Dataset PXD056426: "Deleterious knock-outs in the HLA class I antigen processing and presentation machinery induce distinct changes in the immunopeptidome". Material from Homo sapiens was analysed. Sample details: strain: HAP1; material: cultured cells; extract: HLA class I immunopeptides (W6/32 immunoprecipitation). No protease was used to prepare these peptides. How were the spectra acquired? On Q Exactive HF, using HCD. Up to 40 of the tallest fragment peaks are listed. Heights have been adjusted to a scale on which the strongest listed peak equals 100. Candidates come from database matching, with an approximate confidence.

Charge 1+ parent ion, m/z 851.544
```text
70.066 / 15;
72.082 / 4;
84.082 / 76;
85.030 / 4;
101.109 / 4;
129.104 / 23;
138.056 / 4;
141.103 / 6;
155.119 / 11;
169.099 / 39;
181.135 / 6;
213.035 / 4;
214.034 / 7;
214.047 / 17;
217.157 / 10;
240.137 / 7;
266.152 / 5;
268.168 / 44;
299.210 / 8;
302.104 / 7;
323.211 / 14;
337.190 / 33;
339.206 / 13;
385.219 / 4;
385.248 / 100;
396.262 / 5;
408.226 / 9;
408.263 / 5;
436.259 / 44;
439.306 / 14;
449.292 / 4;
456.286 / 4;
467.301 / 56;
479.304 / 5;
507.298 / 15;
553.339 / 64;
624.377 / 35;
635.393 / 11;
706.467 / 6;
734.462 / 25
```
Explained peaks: 217.16 y2 +VV | 385.25 y4 +PA | 456.29 y5 +A | 553.34 y6 +P | 624.38 y7 +A | 299.21 b3 +KVA | 396.26 b4 +P | 467.30 b5 +A | 635.39 b7 +PA | 734.46 b8 +V | 449.29 b5-H2O | 101.11 a1 | 439.31 a5 | 706.47 a8 | 141.10 int. AP-CO | 169.10 int. AP | 240.14 int. APA | 266.15 int. PAP | 268.17 int. VAP | 337.19 int. APAP | 339.21 int. VAPA | 436.26 int. PAPAV | 70.07 imm. P | 72.08 imm. V | 84.08 imm. K-NH3
Matches:
1) KVAPAPAVV, almost certain
Mods: none
Share of listed intensity explained: 82%
Bond coverage: 6 of 8
Protein: Large ribosomal subunit protein eL8 (RPL7A, P62424)
Protein's organism: Homo sapiens
Measured neutral mass: 850.537 Da
Order taken from the database: K1-V2, P6-A7